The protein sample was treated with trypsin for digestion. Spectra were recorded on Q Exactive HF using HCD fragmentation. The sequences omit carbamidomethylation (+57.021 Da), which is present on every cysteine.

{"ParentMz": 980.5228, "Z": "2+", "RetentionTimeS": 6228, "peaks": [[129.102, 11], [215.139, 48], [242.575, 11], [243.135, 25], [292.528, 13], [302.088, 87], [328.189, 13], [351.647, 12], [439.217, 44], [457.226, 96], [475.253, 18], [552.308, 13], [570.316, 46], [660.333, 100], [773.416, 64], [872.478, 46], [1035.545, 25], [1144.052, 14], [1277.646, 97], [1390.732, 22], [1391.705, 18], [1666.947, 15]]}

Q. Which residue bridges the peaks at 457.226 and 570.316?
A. The separation is 113.090, consistent with leucine or isoleucine (L/I) at residue mass 113.084.

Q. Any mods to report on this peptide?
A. No, none.

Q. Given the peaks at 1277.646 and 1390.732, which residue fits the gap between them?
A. The gap is 113.086, which matches leucine or isoleucine (L/I), residue mass 113.084.

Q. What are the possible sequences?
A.
#1 EIVDILNQYVIGQEQAK	0.99

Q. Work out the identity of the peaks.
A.
y4 475.25
y6 660.33
y7 773.42
y8 872.48
y9 1035.55
y11 1277.65
y12 1390.73
b2 243.14
b4 457.23
b5 570.32
y1-H2O 129.10
b4-H2O 439.22
b5-H2O 552.31
a2 215.14
internal IVD 328.19

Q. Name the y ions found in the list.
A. y4, y6, y7, y8, y9, y11 and y12.

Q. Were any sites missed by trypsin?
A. No missed sites.

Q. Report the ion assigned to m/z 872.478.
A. m/z 872.478 is assigned as y8, that is, the last 8 residues (VIGQEQAK), charge 1+.